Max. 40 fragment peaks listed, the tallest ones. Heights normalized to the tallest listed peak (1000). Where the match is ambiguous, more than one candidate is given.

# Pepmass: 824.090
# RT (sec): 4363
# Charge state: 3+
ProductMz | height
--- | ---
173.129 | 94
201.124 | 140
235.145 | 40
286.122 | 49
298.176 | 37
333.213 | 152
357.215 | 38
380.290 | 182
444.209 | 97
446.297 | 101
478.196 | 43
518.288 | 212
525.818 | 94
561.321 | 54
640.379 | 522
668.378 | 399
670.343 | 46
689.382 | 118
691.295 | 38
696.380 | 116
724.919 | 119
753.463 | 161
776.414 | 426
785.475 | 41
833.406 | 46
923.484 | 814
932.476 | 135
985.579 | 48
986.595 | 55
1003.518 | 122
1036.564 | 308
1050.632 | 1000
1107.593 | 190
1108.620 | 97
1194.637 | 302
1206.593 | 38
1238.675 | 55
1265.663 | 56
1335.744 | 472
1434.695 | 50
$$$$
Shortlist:
#1 LKDPSEYVANSASALFSQDISVK picked at isotope +1 | highly likely, 90%
Modified residues: none | Molecular formula: C109H173N27O38 | Theoretical neutral mass: 2468.2435 Da | Intensity explained: 46% | Backbone bonds with an ion: 15 of 22 | Species: Homo sapiens | Observed mass: 2469.248 Da (M+1 peak) | Residues whose order the peaks leave open: L1-D3, P4-E6, N10-S11, S21-K23
Matched peaks:
mz,ion
173.129,int(IS-CO)
201.124,int(IS)
333.213,y3
357.215,b3
444.209,int(SQDI)
446.297,y4
478.196,int(FSQD)
561.321,y5
670.343,b6
689.382,y6
776.414,y7
833.406,b7
923.484,y8
932.476,b8
1003.518,b9
1036.564,y9
1107.593,y10
1194.637,y11
1265.663,y12

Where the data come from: The sample was sourced from Homo sapiens. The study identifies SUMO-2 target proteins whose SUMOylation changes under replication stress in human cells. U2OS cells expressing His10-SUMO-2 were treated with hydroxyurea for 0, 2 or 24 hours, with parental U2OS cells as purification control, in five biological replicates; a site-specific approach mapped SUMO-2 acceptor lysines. The sample: strain: U2OS; treatment: untreated; time: 0 h; extract: His10-SUMO-2 conjugate purification (denaturing). Protease for the digest: trypsin. Note that fragmentation was by HCD.